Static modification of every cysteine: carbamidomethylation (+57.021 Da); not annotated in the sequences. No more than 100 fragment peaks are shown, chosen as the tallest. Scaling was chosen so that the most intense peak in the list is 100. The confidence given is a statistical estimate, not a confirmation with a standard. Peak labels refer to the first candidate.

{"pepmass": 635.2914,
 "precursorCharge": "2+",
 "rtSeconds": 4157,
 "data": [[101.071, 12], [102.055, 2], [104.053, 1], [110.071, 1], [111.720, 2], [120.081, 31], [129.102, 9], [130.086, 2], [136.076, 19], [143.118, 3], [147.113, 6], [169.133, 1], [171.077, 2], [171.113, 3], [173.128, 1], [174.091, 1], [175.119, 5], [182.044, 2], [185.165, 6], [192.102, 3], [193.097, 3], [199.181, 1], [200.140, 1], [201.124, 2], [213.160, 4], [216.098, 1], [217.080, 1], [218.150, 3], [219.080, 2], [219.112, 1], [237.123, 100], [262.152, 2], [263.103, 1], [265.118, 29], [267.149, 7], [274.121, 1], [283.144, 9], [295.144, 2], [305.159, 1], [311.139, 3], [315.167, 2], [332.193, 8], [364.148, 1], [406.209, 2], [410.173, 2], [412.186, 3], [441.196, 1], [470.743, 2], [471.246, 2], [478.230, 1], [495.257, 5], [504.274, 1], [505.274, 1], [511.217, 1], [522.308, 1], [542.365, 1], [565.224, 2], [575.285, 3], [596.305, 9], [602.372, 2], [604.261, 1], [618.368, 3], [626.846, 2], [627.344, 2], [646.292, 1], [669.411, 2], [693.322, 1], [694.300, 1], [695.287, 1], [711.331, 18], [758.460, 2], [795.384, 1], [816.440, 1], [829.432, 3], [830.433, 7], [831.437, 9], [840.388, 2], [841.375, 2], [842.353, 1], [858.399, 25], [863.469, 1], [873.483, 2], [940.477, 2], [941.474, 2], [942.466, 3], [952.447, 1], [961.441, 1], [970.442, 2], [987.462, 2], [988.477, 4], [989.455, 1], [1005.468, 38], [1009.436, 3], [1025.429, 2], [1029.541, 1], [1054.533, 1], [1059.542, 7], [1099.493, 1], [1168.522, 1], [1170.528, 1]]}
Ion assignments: y1 +K = 147.113, y2 +A = 218.150, y3 +N = 332.193, y4 +Y = 495.257, y5 +T = 596.305, y6 +D = 711.331, y7 +F = 858.399, y8 +F = 1005.468, y9 +Y = 1168.522, b2 +TY = 265.118, b3 +F = 412.186, y1-H2O = 129.102, y1-NH3 = 130.086, y2-H2O = 200.140, y2-NH3 = 201.124, y3-NH3 = 315.167, y4-NH3 = 478.230, y6-H2O = 693.322, y6-NH3 = 694.300, y7-H2O = 840.388, y7-NH3 = 841.375, y8-H2O = 987.462, a2 = 237.123, int. DT = 217.080, int. FD = 263.103, int. FF-CO = 267.149, int. YF-CO = 283.144, int. FF = 295.144, int. YF = 311.139, int. FDT = 364.148, int. FFD = 410.173, int. FFDT = 511.217, immonium F = 120.081, immonium Y = 136.076
Suggested sequence: TYFFDTYNAK
How sure: secure, 99%
Molecular formula: C61H80N12O18; Calculated monoisotopic mass: 1268.5714 Da; Precursor mass error: -2.4 ppm; Explained intensity: 69%; Bonds covered: 9 of 9; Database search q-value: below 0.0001; Residues the ladder does not order: none

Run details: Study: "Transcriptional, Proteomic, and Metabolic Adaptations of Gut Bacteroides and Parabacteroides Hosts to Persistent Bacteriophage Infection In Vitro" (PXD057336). The digestion used trypsin. Fragmentation by HCD; spectra measured on Orbitrap Exploris 480.